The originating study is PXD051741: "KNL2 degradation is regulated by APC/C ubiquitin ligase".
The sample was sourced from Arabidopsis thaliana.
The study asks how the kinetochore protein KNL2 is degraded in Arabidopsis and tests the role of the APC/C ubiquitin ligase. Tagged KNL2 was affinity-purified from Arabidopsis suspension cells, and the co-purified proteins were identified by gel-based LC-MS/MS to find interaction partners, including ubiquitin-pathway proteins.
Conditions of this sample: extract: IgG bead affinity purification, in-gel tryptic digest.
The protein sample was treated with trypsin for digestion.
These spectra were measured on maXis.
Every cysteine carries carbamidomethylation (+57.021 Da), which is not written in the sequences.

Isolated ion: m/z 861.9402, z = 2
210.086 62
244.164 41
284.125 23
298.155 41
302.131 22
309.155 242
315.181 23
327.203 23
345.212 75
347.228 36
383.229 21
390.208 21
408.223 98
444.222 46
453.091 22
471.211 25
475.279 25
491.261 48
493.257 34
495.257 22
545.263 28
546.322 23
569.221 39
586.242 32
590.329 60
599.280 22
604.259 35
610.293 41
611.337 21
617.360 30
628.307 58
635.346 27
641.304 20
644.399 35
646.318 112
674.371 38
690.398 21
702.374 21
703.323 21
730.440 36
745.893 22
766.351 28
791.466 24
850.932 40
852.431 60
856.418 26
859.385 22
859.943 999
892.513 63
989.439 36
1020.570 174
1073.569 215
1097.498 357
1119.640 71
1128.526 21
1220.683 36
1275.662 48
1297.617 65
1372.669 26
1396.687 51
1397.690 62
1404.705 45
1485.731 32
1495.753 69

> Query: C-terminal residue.
The residue is lysine (K).

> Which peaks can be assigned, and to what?
244.164 [y(2)], 284.125 [b(3)-H2O], 302.131 [b(3)], 327.203 [y(3)-H2O], 345.212 [y(3)], 586.242 [b(6)-H2O], 604.259 [b(6)], 644.399 [y(6)], 702.374 [y(13)-H2O^2], 703.323 [b(7)], 745.893 [y(14)-H2O^2], 791.466 [y(7)], 892.513 [y(8)], 1020.570 [y(9)], 1119.640 [y(10)], 1220.683 [y(11)]

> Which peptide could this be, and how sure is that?
1) DVSSNTVQTFTVVTPK: very likely

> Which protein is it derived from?
Trifunctional UDP-glucose 4,6-dehydratase/UDP-4-keto-6-deoxy-D-glucose 3,5-epimerase/UDP-4-keto-L-rhamnose-reductase RHM2 (RHM2, Q9LPG6), residues 358 to 373 (shared; other genes: 1).